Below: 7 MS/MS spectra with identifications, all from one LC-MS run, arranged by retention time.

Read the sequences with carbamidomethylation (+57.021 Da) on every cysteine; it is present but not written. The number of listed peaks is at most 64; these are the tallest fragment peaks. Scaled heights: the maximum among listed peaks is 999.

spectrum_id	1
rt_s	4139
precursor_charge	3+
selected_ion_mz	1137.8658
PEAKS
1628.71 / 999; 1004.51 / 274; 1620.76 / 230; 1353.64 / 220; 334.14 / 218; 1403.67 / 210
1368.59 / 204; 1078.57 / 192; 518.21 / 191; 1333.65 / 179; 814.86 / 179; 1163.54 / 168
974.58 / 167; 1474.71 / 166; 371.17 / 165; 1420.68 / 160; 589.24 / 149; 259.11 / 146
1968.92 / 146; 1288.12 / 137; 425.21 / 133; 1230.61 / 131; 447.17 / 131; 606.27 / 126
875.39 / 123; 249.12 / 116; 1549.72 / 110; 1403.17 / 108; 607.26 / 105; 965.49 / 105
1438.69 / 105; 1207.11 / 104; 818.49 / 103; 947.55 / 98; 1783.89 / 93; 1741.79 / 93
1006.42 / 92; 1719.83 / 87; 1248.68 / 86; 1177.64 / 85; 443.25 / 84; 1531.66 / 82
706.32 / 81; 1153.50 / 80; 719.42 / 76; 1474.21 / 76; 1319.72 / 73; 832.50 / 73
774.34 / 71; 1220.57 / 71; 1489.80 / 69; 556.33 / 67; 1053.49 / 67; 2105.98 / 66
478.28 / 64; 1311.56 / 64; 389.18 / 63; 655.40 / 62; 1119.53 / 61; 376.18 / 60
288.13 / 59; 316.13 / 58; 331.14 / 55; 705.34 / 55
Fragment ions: 425.21 is y3 +YSR, 774.34 is y6 +FSD, 875.39 is y7 +T, 1006.42 is y8 +M, 1153.50 is y9 +F, 1311.56 is y11 +GT, 1368.59 is y12 +G, 1531.66 is y13 +Y, 1628.71 is y14 +P, 814.86 is y14^2+, 1741.79 is y15 +I, 1968.92 is y18 +GGL, 2105.98 is y19 +H, 1053.49 is y19^2+, 1230.61 is y23^2+, 1288.12 is y24^2+ +N[+0.9840], 1353.64 is y25^2+ +M, 1403.17 is y26^2+ +V, 1438.69 is y27^2+ +A, 1474.21 is y28^2+ +A, 334.14 is b3 +EFG, 607.26 is b6 +MAA, 706.32 is b7 +V, 1783.89 is b18, 259.11 is b2-H2O, 316.13 is b3-H2O, 447.17 is b4-H2O, 518.21 is b5-H2O, 589.24 is b6-H2O, 249.12 is a2, 331.14 is int(GMAA), 1403.67 is y26^2+ isotope, 1474.71 is y28^2+ isotope
Ranking:
- EFGMAAVMN[+0.9840]GIALHGGLIPYGGTFMTFSDYSR: 98%

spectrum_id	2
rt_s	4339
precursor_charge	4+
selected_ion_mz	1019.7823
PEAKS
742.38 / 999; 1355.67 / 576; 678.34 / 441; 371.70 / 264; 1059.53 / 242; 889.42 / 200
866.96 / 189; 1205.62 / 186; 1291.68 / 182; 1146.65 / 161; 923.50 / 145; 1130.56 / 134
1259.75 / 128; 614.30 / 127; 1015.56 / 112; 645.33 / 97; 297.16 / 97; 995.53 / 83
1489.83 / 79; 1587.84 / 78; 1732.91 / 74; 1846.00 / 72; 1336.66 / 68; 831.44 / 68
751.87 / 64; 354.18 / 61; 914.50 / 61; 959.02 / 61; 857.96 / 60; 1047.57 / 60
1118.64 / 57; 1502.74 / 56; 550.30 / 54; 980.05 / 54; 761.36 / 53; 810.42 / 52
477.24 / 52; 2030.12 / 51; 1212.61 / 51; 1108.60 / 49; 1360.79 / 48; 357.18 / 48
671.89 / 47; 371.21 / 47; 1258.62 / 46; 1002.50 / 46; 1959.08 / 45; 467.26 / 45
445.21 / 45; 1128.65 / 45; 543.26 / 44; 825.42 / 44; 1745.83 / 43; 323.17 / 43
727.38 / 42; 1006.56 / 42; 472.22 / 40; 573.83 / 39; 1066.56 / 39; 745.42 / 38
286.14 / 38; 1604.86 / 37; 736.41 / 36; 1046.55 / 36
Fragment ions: 477.24 is y5, 645.33 is y7 +PA, 323.17 is y7^2+, 742.38 is y8 +P, 371.70 is y8^2+, 889.42 is y9 +M[+15.9949], 445.21 is y9^2+, 1002.50 is y10 +L, 1059.53 is y11 +G, 1130.56 is y12 +A, 1258.62 is y13 +Q, 1355.67 is y14 +P, 678.34 is y14^2+, 1502.74 is y15 +F, 751.87 is y15^2+, 1745.83 is y18 +GDA, 1146.65 is b11, 573.83 is b11^2+, 1259.75 is b12 +L, 1360.79 is b13 +T, 1489.83 is b14 +E, 745.42 is b14^2+, 1604.86 is b15 +N[+0.9840], 831.44 is b16^2+ +G, 1732.91 is b17 +A, 866.96 is b17^2+, 1846.00 is b18 +I, 923.50 is b18^2+, 1959.08 is b19 +I, 980.05 is b19^2+, 2030.12 is b20 +A, 1015.56 is b20^2+, 1108.60 is b21^2+ +W, 825.42 is y9-CH4SO, 995.53 is y11-CH4SO, 1066.56 is y12-CH4SO, 1291.68 is y14-CH4SO, 1128.65 is b11-H2O, 671.89 is b13-H2O^2+, 736.41 is b14-H2O^2+, 1587.84 is b15-NH3, 857.96 is b17-H2O^2+, 914.50 is b18-H2O^2+, 1006.56 is b20-H2O^2+, 286.14 is int(LGD), 297.16 is int(PQA), 354.18 is int(PQAG), 357.18 is int(N[+0.9840]GAI), 371.21 is int(IAW), 467.26 is int(PQAGL), 472.22 is int(WLGD), 614.30 is int(PQAGLM[+15.9949])
Ranking:
- IPTLVLHDGTVLTEN[+0.9840]GAIIAWLGDAFPQAGLM[+15.9949]PPAGSSAR as its M+2 isotope: 90%

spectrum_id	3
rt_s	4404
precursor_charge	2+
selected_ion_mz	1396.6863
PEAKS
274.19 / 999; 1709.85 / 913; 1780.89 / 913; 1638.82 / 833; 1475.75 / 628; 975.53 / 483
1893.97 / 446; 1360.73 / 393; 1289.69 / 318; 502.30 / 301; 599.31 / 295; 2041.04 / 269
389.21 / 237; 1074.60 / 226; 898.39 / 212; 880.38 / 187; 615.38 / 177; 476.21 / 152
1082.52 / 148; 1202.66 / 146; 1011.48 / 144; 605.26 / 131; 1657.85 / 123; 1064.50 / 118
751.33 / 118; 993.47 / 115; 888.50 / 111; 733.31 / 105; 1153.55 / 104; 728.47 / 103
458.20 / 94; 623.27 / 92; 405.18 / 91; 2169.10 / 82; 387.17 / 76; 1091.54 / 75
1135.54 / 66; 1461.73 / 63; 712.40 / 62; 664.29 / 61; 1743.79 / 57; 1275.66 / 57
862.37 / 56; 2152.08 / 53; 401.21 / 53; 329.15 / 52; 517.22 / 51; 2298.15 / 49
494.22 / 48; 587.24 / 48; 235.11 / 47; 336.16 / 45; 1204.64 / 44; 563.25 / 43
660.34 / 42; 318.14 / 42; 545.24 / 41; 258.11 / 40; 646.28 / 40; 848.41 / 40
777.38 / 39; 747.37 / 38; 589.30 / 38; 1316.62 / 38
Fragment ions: 274.19 is y2 +VR, 389.21 is y3 +D, 502.30 is y4 +L, 615.38 is y5 +I, 728.47 is y6 +L, 888.50 is y7 +C, 975.53 is y8 +S, 1074.60 is y9 +V, 1202.66 is y10 +Q, 1289.69 is y11 +S, 1360.73 is y12 +A, 1475.75 is y13 +D, 1638.82 is y14 +Y, 1709.85 is y15 +A, 1780.89 is y16 +A, 1893.97 is y17 +L, 2041.04 is y18 +F, 2169.10 is y19 +Q, 2298.15 is y20 +E, 235.11 is b2 +SF, 336.16 is b3 +T, 494.22 is b5 +SA, 623.27 is b6 +E, 751.33 is b7 +Q, 898.39 is b8 +F, 1011.48 is b9 +L, 1082.52 is b10 +A, 1153.55 is b11 +A, 1316.62 is b12 +Y, 2152.08 is y19-NH3, 318.14 is b3-H2O, 405.18 is b4-H2O, 476.21 is b5-H2O, 605.26 is b6-H2O, 733.31 is b7-H2O, 880.38 is b8-H2O, 993.47 is b9-H2O, 1064.50 is b10-H2O, 1135.54 is b11-H2O, 258.11 is int(EQ), 329.15 is int(AEQ)
Ranking:
- SFTSAEQFLAAYDASQVSCLILDVR as its M+1 isotope: 99%

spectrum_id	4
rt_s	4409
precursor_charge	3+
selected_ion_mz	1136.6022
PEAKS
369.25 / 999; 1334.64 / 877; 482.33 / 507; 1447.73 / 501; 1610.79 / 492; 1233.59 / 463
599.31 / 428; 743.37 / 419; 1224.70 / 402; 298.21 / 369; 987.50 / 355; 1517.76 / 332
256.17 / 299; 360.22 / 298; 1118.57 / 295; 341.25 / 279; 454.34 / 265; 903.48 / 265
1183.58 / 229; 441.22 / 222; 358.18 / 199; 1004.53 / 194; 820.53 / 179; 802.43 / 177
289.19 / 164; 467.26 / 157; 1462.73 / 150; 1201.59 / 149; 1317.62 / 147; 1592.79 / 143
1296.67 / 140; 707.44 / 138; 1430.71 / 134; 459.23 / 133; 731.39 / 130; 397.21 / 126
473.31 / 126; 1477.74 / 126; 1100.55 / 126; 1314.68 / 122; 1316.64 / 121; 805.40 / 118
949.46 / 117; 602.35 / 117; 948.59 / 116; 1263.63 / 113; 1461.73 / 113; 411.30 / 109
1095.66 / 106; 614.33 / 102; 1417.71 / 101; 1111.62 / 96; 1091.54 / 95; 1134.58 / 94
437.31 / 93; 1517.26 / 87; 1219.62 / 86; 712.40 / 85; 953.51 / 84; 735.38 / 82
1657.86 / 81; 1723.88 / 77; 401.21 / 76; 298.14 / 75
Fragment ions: 289.19 is y3 +AAK, 360.22 is y4 +A, 473.31 is y5 +I, 602.35 is y6 +E, 731.39 is y7 +E, 802.43 is y8 +A, 903.48 is y9 +T, 1004.53 is y10 +T, 1118.57 is y11 +N, 1233.59 is y12 +D, 1334.64 is y13 +T, 1447.73 is y14 +L, 1610.79 is y15 +Y, 1723.88 is y16 +L, 1462.73 is y27^2+, 298.21 is b3 +ILA, 369.25 is b4 +A, 482.33 is b5 +L, 707.44 is b8 +PAG, 820.53 is b9 +L, 948.59 is b10 +Q, 1095.66 is b11 +F, 1224.70 is b12 +E, 987.50 is y10-NH3, 1316.64 is y13-H2O, 1317.62 is y13-NH3, 1430.71 is y14-NH3, 1592.79 is y15-H2O, 341.25 is a4, 454.34 is a5, 256.17 is int(LAA), 358.18 is int(PLM[+15.9949]), 459.23 is int(PLM[+15.9949]T), 467.26 is int(PAGLQ), 614.33 is int(PAGLQF)
Ranking:
- ILAALPAGLQFEPLM[+15.9949]TLYLTDNTTAEEIAAAK as its M+2 isotope: 99%

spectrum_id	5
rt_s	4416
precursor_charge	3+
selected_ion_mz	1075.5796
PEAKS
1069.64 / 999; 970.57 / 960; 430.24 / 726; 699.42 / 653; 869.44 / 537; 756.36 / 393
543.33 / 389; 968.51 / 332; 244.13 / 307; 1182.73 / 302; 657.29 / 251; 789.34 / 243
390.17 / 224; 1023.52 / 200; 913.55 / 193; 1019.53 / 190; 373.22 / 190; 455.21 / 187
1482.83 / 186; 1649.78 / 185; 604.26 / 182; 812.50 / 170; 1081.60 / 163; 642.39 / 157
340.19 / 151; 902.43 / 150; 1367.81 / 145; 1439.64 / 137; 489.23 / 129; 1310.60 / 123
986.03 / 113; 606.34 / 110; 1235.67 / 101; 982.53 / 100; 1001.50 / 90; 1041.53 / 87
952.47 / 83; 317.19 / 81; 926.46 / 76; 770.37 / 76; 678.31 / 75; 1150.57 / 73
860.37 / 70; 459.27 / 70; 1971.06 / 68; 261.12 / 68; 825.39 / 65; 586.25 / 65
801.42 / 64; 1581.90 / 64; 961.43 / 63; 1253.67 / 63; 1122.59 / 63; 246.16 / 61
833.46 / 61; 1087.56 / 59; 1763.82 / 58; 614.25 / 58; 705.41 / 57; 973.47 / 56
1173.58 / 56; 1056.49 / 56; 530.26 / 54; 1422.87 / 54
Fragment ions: 373.22 is y3 +PTR, 430.24 is y4 +G, 543.33 is y5 +I, 642.39 is y6 +V, 699.42 is y7 +G, 812.50 is y8 +L, 913.55 is y9 +T, 970.57 is y10 +G, 1069.64 is y11 +V, 1182.73 is y12 +I, 1367.81 is y14 +GQ, 1482.83 is y15 +D, 1581.90 is y16 +V, 1971.06 is y19 +PYE, 986.03 is y19^2+, 869.44 is b8, 968.51 is b9 +V, 1081.60 is b10 +I, 1235.67 is b12-H2O, 261.12 is int(PY), 340.19 is int(PIE), 390.17 is int(PYE), 455.21 is int(PIED), 489.23 is int(PYEV), 586.25 is int(PIEDM), 604.26 is int(PYEVD), 657.29 is int(PIEDMA)
Ranking:
- LVPIEDMAVITAPYEVDGQIVGTLGVIGPTR as its M+1 isotope: 99%

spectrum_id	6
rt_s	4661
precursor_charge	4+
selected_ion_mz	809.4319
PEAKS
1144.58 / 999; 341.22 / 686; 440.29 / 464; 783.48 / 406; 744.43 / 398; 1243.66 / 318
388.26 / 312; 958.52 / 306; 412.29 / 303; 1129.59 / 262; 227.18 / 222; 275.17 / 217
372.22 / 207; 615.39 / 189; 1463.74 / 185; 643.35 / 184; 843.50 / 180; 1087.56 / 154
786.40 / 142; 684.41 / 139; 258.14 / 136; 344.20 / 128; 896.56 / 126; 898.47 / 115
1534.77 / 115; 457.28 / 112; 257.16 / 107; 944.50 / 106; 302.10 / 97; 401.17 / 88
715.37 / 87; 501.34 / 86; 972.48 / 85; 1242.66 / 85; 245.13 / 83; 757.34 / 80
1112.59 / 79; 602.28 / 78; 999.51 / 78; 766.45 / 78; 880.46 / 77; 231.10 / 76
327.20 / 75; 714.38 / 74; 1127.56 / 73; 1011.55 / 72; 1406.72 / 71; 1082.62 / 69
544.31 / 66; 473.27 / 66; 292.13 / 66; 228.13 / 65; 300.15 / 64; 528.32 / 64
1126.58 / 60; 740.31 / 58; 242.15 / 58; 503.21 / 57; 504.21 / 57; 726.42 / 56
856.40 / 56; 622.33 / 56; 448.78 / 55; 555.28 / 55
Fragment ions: 275.17 is y2 +QK, 388.26 is y3 +I, 501.34 is y4 +I, 615.39 is y5 +N, 744.43 is y6 +E, 843.50 is y7 +V, 958.52 is y8 +D, 1087.56 is y9 +E, 1144.58 is y10 +G, 1243.66 is y11 +V, 622.33 is y11^2+, 1406.72 is y12 +Y, 1463.74 is y13 +G, 1534.77 is y14 +A, 227.18 is b2 +LL, 341.22 is b3 +N, 440.29 is b4 +V, 684.41 is b6 +PF, 783.48 is b7 +V, 896.56 is b8 +I, 1082.62 is b10 +AD, 257.16 is y2-H2O, 258.14 is y2-NH3, 726.42 is y6-H2O, 1126.58 is y10-H2O, 1127.56 is y10-NH3, 766.45 is b7-NH3, 412.29 is a4, 228.13 is int(LN), 231.10 is int(TE), 242.15 is int(IQ), 245.13 is int(PF), 292.13 is int(AGY), 300.15 is int(IAD), 302.10 is int(GED), 327.20 is int(LNV), 344.20 is int(VPF), 401.17 is int(VGED), 457.28 is int(PFVI), 528.32 is int(PFVIA), 643.35 is int(PFVIAD)
Ranking:
- LLNVPFVIADATTLTEAGYVGEDVENIIQK as its M+2 isotope: 99%

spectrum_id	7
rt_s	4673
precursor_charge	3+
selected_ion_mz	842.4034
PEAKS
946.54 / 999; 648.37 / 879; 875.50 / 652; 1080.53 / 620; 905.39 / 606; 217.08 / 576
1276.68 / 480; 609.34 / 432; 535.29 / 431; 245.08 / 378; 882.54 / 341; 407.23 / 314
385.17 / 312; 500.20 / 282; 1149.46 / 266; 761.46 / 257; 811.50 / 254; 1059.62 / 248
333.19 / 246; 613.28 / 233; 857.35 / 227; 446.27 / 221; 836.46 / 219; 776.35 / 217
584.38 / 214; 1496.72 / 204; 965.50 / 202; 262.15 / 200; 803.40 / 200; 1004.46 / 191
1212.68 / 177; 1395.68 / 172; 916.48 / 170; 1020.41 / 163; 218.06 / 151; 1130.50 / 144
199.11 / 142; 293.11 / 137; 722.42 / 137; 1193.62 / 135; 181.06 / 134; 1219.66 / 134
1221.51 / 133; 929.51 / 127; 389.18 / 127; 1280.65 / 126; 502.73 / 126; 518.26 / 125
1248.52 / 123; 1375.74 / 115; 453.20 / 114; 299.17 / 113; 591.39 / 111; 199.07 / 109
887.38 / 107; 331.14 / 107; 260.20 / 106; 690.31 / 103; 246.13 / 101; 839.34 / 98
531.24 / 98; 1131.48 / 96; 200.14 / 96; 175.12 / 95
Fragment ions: 260.20 is y2 +LK, 407.23 is y3 +M[+15.9949], 535.29 is y4 +Q, 648.37 is y5 +L, 761.46 is y6 +I, 875.50 is y7 +N, 946.54 is y8 +A, 1059.62 is y9 +I, 1219.66 is y10 +C, 1276.68 is y11 +G, 1375.74 is y12 +V, 245.08 is b2 +DE, 857.35 is b8, 1020.41 is b9 +Y, 1149.46 is b10 +E, 1248.52 is b11 +V, 518.26 is y4-NH3, 584.38 is y5-CH4SO, 811.50 is y7-CH4SO, 882.54 is y8-CH4SO, 929.51 is y8-NH3, 1212.68 is y11-CH4SO, 839.34 is b8-H2O, 217.08 is a2, 199.11 is int(PT), 218.06 is int(GC), 293.11 is int(YE), 299.17 is int(IAN), 331.14 is int(GCI), 385.17 is int(PTAD), 389.18 is int(LQM[+15.9949]), 500.20 is int(PTADD), 613.28 is int(PTADDL)
Ranking:
- DEPTADDLYEVGCIANILQM[+15.9949]LK as its M+1 isotope: 99%

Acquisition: In terms of species, the sample is from Cupriavidus necator H16. Bead-beating lysis in urea/TEAB, DTT reduction, chloroacetamide alkylation, Lys-C and trypsin digestion, SPE cleanup; nanoLC C18 (50 cm) 90 min gradient on Q Exactive HF, data-dependent top-8 acquisition, label-free. Recorded for this sample: strain: H16 (DSM 428); genome: GCA_000009285.2; material: whole cells; setting: chemostat steady state; medium: minimal medium, ammonium limitation (fructose carbon source); dilution rate: 0.25 per hour. The proteins had been digested by trypsin. Instrument: Q Exactive HF; fragmentation: HCD.